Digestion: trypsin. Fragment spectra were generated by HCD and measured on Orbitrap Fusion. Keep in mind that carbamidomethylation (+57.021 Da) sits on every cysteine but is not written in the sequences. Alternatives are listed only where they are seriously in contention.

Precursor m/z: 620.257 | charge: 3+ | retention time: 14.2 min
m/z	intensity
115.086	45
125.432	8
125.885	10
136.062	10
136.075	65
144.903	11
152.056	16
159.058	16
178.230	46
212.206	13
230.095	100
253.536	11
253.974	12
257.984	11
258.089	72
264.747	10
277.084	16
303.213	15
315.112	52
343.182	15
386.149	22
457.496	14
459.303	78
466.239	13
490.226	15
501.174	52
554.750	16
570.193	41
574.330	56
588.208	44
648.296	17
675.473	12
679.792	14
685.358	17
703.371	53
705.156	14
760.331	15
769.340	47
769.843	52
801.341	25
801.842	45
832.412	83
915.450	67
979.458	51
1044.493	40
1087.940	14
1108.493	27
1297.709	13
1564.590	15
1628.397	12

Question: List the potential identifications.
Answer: {"(+26.02)-ACGADSYEM(+15.99)EEDGVRK": 0.90}

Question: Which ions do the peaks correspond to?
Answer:
230.095,a2
832.412,y7
459.303,y4
258.089,b2
915.450,y8-CH4SO
136.075,imm. Y
574.330,y5
703.371,y6
315.112,b3
501.174,b5
769.843,y14-CH4SO^2 13C
979.458,y8
769.340,y14-CH4SO^2
801.842,y14^2 13C
588.208,b6
570.193,b6-H2O
1044.493,y9-CH4SO
1108.493,y9
801.341,y14^2
386.149,b4
685.358,y6-H2O
554.750,y9^2
277.084,int. EM(+15.99)
343.182,y6-H2O^2
303.213,y2
490.226,y8^2
679.792,y11^2

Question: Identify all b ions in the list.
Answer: b2, b3, b4, b5 and b6.

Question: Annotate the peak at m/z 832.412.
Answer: That peak, m/z 832.412, is y7: the last 7 residues (EEDGVRK), charge 1+.